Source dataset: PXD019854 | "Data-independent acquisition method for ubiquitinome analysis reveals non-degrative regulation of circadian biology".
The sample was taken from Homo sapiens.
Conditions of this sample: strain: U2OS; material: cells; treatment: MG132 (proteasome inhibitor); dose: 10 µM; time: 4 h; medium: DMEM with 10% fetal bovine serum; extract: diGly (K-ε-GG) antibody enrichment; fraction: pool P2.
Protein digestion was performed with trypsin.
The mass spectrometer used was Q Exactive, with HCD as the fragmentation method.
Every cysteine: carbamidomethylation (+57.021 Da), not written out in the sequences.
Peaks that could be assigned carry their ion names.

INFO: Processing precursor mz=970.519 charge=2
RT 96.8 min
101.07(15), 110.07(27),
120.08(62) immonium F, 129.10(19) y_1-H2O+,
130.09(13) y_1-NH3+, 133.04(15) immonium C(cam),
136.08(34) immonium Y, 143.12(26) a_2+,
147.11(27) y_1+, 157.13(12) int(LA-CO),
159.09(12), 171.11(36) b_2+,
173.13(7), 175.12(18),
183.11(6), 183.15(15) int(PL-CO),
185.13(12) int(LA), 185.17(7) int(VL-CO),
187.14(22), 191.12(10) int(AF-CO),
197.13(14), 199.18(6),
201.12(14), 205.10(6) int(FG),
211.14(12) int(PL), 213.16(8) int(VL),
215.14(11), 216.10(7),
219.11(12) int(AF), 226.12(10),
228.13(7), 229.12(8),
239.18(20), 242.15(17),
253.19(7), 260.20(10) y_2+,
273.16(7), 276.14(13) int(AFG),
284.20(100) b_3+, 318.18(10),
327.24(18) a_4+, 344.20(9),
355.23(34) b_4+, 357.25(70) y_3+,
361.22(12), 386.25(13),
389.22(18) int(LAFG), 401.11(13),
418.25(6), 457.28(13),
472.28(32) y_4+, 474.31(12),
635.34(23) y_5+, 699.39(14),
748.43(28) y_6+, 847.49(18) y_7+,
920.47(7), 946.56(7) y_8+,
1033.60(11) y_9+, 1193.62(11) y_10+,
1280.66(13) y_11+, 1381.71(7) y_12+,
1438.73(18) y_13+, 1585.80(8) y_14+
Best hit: GLLAFGTSCSVVLYDPLK
Assignment confidence: near certain
Formula: C89H142N20O26S | Calculated mass: 1939.0125 Da | Share of listed intensity explained: 69% | Bonds covered: 16 of 17 | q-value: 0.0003 | Residues the ladder does not order: G1-L2